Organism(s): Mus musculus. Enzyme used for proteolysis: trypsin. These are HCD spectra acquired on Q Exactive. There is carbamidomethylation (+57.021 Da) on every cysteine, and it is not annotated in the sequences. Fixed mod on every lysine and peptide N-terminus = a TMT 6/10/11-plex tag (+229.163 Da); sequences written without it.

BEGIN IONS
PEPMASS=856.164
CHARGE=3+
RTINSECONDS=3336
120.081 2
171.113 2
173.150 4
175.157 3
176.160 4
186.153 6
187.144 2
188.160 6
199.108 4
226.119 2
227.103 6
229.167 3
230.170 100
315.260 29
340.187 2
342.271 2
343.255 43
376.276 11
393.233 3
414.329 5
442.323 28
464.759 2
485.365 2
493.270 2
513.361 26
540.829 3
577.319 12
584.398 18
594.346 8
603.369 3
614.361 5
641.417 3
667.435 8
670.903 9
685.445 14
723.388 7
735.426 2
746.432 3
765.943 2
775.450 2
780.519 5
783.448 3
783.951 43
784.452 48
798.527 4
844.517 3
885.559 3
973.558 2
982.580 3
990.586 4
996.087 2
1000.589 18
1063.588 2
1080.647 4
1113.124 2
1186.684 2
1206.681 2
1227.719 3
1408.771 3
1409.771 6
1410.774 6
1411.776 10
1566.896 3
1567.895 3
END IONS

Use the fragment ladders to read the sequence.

The precursor has m/z 856.164 and charge 3+, which gives a neutral mass of 2565.470 Da.

y ladder (C-terminus first), start = water + proton (19.018):
y1 376.276: +357.258 = K(+229.16)
y(n) 594.346: +218.070 = a gap that fits A + M(+15.99), or M + S (order open)
y(n) 723.388: +129.042 = E
y(n) 1080.647: +357.259 = K(+229.16)
y(n) 1227.719: +147.072 = F
y(n) 1566.896: +339.177 = an unresolved gap
Step from the last y ion to MH+: 999.58 = an unresolved gap

From the N-terminus, the b series, with one proton (1.007) as its origin:
b1 343.255: +342.248 = L/I with the terminal +229.16
b2 442.323: +99.068 = V
b3 513.361: +71.038 = A
b4 584.398: +71.037 = A
b5 685.445: +101.047 = T
b6 798.527: +113.082 = L/I
b7 885.559: +87.032 = S
b8 1000.589: +115.030 = D

Putting the steps together: LVAATLSD[339.177 Da]FKE[218.070 Da]K. This is not a full sequence. Each L may be isoleucine.

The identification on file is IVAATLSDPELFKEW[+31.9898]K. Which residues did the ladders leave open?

- PEL: calculated 339.179, observed 339.177
- W[+31.9898]: calculated 218.069, observed 218.070
The whole peptide comes to 2565.466 Da, against 2565.470 measured.

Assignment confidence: probable
Fragment matches: 230.170 intact tag | 784.452 y8^2 M+1 | 783.951 y8^2 | 343.255 b1 | 315.260 a1 | 442.323 b2 | 513.361 b3 | 584.398 b4 | 1000.589 b8 | 685.445 b5 | 577.319 y2-NH3 | 376.276 y1 | 670.903 y6^2 | 594.346 y2 | 667.435 b5-H2O | 723.388 y3 | 227.103 internal PE | 614.361 y5^2 | 414.329 a2 | 780.519 b6-H2O | 1080.647 y4 | 798.527 b6 | 199.108 internal PE-CO | 885.559 b7 | 844.517 internal PELFK | 1567.895 y8 M+1 | 540.829 y4^2 | 982.580 b8-H2O | 1227.719 y5 | 1566.896 y8 | 340.187 internal PEL | 973.558 internal PELFKE | 485.365 a3 | 171.113 internal VA | 120.081 imm(F) | 735.426 y7^2